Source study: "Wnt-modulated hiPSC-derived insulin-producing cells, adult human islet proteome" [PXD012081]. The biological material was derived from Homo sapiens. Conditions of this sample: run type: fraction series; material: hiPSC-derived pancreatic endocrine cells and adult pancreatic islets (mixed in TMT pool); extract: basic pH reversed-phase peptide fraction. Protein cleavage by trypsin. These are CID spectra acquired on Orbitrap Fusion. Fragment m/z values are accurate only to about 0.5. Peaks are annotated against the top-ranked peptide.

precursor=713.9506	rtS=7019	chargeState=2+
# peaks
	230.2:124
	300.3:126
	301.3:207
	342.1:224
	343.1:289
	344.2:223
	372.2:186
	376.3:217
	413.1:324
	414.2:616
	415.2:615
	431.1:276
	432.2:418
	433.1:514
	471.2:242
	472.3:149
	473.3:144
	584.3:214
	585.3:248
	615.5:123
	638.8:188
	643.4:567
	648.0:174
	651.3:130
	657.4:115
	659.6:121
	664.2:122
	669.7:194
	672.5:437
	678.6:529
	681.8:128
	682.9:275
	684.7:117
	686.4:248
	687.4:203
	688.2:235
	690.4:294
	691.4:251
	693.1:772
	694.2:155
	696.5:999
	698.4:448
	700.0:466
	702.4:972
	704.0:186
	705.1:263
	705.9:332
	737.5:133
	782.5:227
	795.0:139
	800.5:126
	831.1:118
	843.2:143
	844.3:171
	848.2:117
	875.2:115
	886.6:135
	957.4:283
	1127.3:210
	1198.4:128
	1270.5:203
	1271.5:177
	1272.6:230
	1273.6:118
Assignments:
m/z 301.3: b1
m/z 372.2: b2
m/z 471.2: b3
m/z 584.3: b4
m/z 782.5: b6-NH3
m/z 705.1: precursor-H2O++
m/z 705.9: precursor-NH3++
Match: (+229.16)-AAVISQLQVLR, probability 90%
Formula: C61[13C]4H116N17[15N]O17 | Error: -0.3 ppm | Share of listed intensity explained: 10% | Bond coverage: 4 of 10 | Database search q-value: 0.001 | Species: Homo sapiens | Residues whose order the peaks leave open: S5-R11